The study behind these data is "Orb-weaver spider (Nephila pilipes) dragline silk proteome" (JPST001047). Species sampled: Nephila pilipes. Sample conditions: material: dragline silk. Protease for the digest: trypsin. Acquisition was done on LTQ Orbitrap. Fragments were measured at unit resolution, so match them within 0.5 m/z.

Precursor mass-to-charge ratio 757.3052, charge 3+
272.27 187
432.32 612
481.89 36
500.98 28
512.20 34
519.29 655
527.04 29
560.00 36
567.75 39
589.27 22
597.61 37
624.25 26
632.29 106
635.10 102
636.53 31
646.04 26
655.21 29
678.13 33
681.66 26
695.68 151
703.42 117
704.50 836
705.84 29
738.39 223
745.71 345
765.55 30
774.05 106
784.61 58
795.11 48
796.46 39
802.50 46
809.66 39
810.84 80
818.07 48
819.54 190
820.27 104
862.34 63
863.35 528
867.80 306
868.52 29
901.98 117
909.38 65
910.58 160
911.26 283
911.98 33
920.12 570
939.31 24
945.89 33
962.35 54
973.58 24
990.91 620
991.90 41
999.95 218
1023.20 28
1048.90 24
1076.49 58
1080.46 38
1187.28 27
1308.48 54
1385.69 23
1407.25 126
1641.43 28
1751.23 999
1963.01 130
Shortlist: {"QC[Carbamidomethyl]SC[Carbamidomethyl]VC[Carbamidomethyl]NGGGGGNVC[Carbamidomethyl]AISC[Carbamidomethyl]PR": "99%"}
Modifications: carbamidomethylation on C2, carbamidomethylation on C4, carbamidomethylation on C6, carbamidomethylation on C15 and carbamidomethylation on C19
Formula: C84H140N32O32S5
Calculated monoisotopic mass: 2268.8915 Da
Intensity explained: 69%
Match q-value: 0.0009
Neutral mass: 2268.894 Da
Ions assigned: 272.27 y2; 432.32 y3; 481.89 y8^2; 519.29 y4; 597.61 b12^2; 624.25 y12^2; 632.29 y5; 635.10 b5; 681.66 y14^2; 695.68 b14-H2O^2 or b14-NH3^2; 703.42 y6; 704.50 b14^2; 738.39 y15^2; 795.11 b6; 810.84 b16-H2O^2; 819.54 b16^2; 863.35 y7; 867.80 y17^2; 909.38 b7; 911.26 b18-H2O^2 or b18-NH3^2; 920.12 b18^2; 962.35 y8; 990.91 b19-H2O^2; 999.95 b19^2; 1023.20 b9; 1076.49 y9; 1080.46 b10; 1308.48 b13; 1407.25 b14